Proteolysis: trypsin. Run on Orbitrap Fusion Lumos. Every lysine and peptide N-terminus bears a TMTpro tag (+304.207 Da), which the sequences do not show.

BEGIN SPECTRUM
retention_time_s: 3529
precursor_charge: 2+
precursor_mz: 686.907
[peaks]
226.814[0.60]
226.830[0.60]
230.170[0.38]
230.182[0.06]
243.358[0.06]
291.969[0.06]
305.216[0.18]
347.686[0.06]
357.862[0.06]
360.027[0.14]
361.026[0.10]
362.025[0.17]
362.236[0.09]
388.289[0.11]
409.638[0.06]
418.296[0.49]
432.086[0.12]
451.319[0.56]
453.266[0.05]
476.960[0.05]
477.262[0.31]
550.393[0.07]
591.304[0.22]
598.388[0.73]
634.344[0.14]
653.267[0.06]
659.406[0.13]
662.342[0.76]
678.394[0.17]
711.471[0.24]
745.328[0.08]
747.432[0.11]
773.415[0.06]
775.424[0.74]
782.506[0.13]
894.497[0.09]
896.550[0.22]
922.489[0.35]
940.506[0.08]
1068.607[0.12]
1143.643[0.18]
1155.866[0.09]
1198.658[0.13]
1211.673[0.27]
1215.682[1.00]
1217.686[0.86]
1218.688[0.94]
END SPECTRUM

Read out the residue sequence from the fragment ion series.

Precursor record: m/z 686.907 | charge 2+ | neutral mass 1371.799 Da.

y ions read from the C-terminal end; the starting point is water plus a proton (19.018):
y1 451.319: +432.301 = K(+304.21)
y2 598.388: +147.069 = F
y3 711.471: +113.083 = L/I
y4 782.506: +71.035 = A
y5 896.550: +114.044 = N
What is left from the last y ion to MH+: 476.26 = possibly D + G, after taking off the terminal +304.21 (order not shown)

b-ion series, N-terminus onward, starting at 1.007 (a proton):
b1 362.236: +361.229 = G with the terminal +304.21
b2 477.262: +115.026 = D
b3 591.304: +114.042 = N
b4 662.342: +71.038 = A
b5 775.424: +113.082 = L/I
b6 922.489: +147.065 = F
MH+ minus water minus the last b ion: 432.31 = K(+304.21)

Match = GDNAIFK, mass (calc.) = 1371.801 Da. Note that the steps do not separate L from I.

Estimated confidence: almost certain
Peak labels: cleaved tag (305.216) | b1 (362.236) | y1 (451.319) | b2 (477.262) | b3 (591.304) | y2 (598.388) | a4 (634.344) | b4 (662.342) | parent-17^2+ (678.394) | y3 (711.471) | a5 (747.432) | b5 (775.424) | y4 (782.506) | a6 (894.497) | y5 (896.550) | b6 (922.489)